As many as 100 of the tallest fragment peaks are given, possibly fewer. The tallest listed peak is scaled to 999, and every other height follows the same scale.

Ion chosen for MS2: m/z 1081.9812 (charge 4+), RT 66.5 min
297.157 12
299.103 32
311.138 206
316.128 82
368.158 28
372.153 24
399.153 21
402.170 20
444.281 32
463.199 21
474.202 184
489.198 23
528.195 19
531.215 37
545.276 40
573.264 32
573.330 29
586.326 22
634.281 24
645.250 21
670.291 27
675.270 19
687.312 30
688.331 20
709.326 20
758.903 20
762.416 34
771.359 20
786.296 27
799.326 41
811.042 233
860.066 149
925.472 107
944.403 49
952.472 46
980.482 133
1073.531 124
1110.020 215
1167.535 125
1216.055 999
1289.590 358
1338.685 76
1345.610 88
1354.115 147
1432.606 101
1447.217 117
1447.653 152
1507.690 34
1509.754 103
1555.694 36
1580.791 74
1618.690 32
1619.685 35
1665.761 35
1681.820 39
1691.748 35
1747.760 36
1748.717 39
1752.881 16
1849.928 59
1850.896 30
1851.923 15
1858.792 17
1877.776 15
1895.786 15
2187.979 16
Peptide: YFYVNEQSGESQWEFPDGEEEEESQTKEVRDESLPK
How sure: good
Mods: none
Theoretical neutral mass: 4323.8880 Da
Matched intensity: 68%
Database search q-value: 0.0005
Protein: Formin-binding protein 4 (Fnbp4, Q6ZQ03)
Protein's organism: Mus musculus
Neutral mass: 4323.896 Da
Order not shown by the fragments: Y1-F2, E6-Q7, S8-Q12, G18-E20, S24-D31, S33-K36
Assigned peaks:
b2	311.14
int(WE)	316.13
int(NEQ)	372.15
int(PDGE)	399.15
y4	444.28
int(WEF)	463.20
b3	474.20
int(EFPD)	489.20
int(PDGEE)	528.20
a4	545.28
b4	573.26
y5	573.33
b5-NH3	670.29
b5	687.31
y13++	758.90
b6-NH3	799.33
y21+++	811.04
y22+++	860.07
b7	944.40
y16++	952.47
y19++	1110.02
y20++	1167.54
y21++	1216.06
y22++	1289.59
y23-NH3++	1345.61
y23++	1354.12
b12	1432.61
b13	1618.69
b13 isotope	1619.69
b15-NH3	1877.78

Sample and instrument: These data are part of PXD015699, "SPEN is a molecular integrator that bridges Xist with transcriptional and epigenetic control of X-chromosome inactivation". The sample comes from Mus musculus. Experimental condition: material: nuclear extract; extract: GFP-trap immunoprecipitate. The enzyme used for digestion was trypsin. Run on Q Exactive HF-X, fragmented with HCD.